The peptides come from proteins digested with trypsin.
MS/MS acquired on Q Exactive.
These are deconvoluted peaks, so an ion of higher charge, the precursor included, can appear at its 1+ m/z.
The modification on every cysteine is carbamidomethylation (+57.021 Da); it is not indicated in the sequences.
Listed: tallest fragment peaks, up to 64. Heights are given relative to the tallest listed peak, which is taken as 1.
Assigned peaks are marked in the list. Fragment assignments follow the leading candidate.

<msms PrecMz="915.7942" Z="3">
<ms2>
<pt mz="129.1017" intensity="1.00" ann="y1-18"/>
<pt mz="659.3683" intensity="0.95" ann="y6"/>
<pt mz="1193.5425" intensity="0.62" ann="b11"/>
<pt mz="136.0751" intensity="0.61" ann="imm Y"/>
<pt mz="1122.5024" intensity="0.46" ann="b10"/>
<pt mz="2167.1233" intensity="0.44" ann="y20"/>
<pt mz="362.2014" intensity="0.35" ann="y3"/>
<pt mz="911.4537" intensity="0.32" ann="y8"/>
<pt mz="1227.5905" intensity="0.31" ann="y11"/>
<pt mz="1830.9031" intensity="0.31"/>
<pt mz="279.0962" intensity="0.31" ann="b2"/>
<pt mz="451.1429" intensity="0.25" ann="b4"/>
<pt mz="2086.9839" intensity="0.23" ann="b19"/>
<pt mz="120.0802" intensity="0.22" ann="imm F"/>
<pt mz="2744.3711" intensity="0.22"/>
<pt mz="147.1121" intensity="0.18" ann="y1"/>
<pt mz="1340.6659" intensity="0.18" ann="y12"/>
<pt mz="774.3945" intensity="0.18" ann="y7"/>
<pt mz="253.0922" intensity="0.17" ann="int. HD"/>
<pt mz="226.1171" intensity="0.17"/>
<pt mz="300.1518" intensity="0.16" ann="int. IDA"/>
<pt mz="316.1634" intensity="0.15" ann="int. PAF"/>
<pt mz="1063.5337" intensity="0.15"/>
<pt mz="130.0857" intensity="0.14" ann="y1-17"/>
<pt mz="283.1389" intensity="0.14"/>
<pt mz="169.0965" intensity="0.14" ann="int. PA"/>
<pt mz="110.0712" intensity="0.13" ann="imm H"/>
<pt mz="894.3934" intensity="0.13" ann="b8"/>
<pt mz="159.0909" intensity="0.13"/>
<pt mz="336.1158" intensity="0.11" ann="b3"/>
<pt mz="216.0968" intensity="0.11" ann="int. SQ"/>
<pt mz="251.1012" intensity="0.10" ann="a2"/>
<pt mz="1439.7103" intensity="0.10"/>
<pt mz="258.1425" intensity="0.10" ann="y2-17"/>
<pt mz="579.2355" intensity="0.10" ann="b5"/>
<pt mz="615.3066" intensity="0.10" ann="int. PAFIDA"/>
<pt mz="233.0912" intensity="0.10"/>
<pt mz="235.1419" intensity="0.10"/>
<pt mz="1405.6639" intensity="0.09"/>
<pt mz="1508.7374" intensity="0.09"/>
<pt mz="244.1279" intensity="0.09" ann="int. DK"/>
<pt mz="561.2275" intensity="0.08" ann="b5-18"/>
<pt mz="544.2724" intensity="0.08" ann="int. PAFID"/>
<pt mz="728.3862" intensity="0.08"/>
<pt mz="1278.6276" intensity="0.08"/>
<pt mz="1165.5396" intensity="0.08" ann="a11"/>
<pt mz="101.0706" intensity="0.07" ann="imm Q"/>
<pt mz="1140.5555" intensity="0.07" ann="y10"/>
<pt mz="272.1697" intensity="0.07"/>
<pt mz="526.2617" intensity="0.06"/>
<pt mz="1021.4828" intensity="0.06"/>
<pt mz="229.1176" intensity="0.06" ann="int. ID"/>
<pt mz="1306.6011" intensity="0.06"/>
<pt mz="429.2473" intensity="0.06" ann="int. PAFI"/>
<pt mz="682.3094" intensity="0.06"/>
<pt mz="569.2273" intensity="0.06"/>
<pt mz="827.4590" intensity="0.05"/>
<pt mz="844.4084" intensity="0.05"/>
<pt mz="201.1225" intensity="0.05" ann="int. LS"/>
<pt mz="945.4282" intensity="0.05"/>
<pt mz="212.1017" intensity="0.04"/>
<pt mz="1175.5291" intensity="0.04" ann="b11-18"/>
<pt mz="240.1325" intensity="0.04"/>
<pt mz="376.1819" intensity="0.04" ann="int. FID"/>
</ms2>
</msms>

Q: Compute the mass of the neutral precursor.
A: 2744.361 Da, from (m/z − 1.00728) × 3.

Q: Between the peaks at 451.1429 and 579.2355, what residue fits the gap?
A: It works out to 128.0926, which fits lysine (K) (residue mass 128.0950).

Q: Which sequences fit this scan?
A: YDGDKPAFIDALVLSTQHDPSISQK, 0.99

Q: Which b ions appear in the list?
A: b2, b3, b4, b5, b8, b10, b11 and b19.